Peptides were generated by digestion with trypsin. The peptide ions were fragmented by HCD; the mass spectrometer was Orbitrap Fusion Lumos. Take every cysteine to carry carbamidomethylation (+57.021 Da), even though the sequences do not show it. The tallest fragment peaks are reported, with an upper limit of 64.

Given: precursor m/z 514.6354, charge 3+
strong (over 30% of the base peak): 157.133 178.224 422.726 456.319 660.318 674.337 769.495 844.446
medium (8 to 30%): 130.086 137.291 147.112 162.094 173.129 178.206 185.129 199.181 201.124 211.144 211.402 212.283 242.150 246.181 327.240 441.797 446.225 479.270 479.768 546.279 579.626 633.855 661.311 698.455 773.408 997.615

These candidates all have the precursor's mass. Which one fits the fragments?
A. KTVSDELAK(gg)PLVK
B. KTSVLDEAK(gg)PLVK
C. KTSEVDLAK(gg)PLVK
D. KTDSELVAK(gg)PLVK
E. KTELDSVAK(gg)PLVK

Result: C, KTSEVDLAK(gg)PLVK.

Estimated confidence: near certain, 99%
Matched peaks: y1-NH3 at 130.086, y1 at 147.112, int LA-CO at 157.133, int LA at 185.129, int PL at 211.144, y2 at 246.181, b8++ at 422.726, y7++ at 441.797, b4 at 446.225, y4 at 456.319, b6 at 660.318, y5 at 698.455, y6 at 769.495, b7 at 773.408, b8 at 844.446, y8 at 997.615